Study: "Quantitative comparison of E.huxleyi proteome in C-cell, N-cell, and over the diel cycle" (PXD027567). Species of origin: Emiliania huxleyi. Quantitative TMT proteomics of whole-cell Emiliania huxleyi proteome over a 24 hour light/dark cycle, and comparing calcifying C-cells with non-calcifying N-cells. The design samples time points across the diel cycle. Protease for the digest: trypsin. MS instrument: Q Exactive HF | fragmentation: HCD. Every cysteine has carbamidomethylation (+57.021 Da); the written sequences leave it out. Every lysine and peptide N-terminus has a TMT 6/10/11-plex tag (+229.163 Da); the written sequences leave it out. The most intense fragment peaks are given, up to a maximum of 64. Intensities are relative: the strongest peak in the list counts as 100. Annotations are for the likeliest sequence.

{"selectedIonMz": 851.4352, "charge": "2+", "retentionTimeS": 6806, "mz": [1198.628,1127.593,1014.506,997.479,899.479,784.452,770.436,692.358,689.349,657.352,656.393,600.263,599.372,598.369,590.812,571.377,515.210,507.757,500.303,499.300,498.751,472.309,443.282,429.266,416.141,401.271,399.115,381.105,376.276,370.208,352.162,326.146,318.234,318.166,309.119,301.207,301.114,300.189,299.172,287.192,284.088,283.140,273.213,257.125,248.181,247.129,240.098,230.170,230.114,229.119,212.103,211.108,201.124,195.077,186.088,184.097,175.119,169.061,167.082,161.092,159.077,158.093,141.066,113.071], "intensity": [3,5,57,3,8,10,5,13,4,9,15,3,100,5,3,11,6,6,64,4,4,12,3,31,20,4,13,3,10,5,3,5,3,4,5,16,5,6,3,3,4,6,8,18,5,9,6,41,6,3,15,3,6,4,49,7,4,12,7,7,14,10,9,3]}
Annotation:
141.066: int AS-H2O
158.093: int GQ-CO
159.077: int AS
161.092: y2
186.088: int GQ
201.124: int DL-CO
229.119: int DL
230.114: y3-H2O
230.170: whole tag
257.125: int ANA
273.213: a1
299.172: int QAV
301.114: int GQD
301.207: b1
370.208: int LANA
401.271: a2
416.141: int GQDD
429.266: b2
472.309: a3
500.303: b3
571.377: a4
599.372: b4
656.393: b5
784.452: b6
899.479: b7
997.479: b8-NH3
1014.506: b8
1127.593: b9
1198.628: b10
Putative IDs: {"AQAVGQDDLANAASAA": "99%"}
PTMs: only the fixed ones
Elemental formula: C67[13C]4H117N20[15N]O27
Calculated monoisotopic mass: 1700.8532 Da
Precursor mass error: +1.5 ppm
Bond coverage: 11 of 15
Taxon: Emiliania huxleyi
Cleavage: one end was not made by the enzyme